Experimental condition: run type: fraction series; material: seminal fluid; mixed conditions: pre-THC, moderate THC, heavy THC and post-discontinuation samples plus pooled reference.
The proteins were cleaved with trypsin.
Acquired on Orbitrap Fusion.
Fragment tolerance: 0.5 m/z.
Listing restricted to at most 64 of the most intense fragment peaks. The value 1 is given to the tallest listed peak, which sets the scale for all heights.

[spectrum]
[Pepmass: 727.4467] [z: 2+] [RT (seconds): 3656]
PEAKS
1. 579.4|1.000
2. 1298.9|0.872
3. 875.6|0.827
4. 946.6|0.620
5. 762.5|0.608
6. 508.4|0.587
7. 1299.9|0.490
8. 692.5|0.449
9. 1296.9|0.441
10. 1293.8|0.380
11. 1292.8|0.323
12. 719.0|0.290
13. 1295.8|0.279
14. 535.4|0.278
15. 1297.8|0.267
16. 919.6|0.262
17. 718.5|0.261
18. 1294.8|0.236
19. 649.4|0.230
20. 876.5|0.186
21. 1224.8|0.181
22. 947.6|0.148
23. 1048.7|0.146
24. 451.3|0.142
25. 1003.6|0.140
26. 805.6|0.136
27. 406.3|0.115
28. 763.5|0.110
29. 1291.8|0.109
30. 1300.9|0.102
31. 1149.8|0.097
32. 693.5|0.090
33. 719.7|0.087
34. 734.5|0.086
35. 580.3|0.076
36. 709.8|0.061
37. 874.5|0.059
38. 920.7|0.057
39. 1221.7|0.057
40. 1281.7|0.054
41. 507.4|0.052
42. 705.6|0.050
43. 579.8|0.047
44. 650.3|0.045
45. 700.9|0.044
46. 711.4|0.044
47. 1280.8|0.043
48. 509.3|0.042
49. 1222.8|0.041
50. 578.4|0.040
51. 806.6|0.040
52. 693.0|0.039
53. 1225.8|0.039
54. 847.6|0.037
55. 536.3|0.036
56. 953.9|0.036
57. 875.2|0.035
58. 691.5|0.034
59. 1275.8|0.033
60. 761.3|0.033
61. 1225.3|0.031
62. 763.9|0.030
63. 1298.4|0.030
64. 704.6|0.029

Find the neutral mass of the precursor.
Using (m/z − 1.00728) × 2, the mass is 1452.879 Da.

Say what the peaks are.
m/z 451.3: y1
m/z 508.4: y2
m/z 579.4: y3
m/z 692.5: y4
m/z 805.6: y5
m/z 919.6: y6
m/z 1048.7: y7
m/z 406.3: b1
m/z 535.4: b2
m/z 649.4: b3
m/z 762.5: b4
m/z 875.6: b5
m/z 946.6: b6
m/z 1003.6: b7
m/z 507.4: a2
m/z 734.5: a4
m/z 847.6: a5
m/z 718.5: precursor-H2O 2+
m/z 509.3: y2 M+1
m/z 536.3: b2 M+1
m/z 650.3: b3 M+1
m/z 763.5: b4 M+1
m/z 806.6: y5 M+1
m/z 876.5: b5 M+1
m/z 920.7: y6 M+1
m/z 947.6: b6 M+1

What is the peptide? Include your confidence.
(+304.21)-TENLIAGK(+304.21)
Assignment confidence: high